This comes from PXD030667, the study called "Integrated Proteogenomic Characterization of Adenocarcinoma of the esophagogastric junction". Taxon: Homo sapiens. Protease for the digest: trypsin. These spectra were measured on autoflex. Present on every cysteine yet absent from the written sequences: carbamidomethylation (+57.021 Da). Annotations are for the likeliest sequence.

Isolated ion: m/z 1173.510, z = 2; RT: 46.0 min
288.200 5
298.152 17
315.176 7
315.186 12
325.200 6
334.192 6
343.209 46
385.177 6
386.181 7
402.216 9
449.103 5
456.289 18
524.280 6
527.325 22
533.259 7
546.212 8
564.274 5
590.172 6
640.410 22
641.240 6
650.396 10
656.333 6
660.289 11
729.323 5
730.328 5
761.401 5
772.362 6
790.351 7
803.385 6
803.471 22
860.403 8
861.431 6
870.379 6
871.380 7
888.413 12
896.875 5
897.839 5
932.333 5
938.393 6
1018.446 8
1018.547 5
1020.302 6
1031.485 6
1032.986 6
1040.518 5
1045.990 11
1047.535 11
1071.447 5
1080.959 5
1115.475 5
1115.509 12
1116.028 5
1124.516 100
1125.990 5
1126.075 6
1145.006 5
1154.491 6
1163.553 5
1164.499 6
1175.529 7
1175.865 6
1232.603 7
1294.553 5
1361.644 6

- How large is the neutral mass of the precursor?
  The calculation (m/z − 1.00728) × 2 returns 2345.005 Da.

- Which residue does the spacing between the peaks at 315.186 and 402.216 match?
  Gap of 87.030 observed, consistent with residue mass 87.032 for serine (S).

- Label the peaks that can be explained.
  1124.52 is precursor-H3PO4++, 343.21 is y3, 527.33 is y5, 640.41 is y6, 803.47 is y7, 456.29 is y4, 298.15 is b2-NH3, 888.41 is b7, 315.19 is b2, 1047.54 is y9, 660.29 is b5, 402.22 is b3, 860.40 is a7, 871.38 is b7-NH3, 870.38 is b7-H2O, 524.28 is y9++, 1164.50 is precursor-H2O++, 385.18 is b3-NH3, 641.24 is b10-H2O++, 1031.49 is y18-H3PO4++, 1071.45 is y18-H2O++, 896.88 is b15-H3PO4++

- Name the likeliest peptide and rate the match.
  - WKSEEEVES[Phospho]DDEYLALPAR | high

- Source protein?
  Centrosomal protein of 68 kDa (CEP68, Q76N32), residues 470 to 488.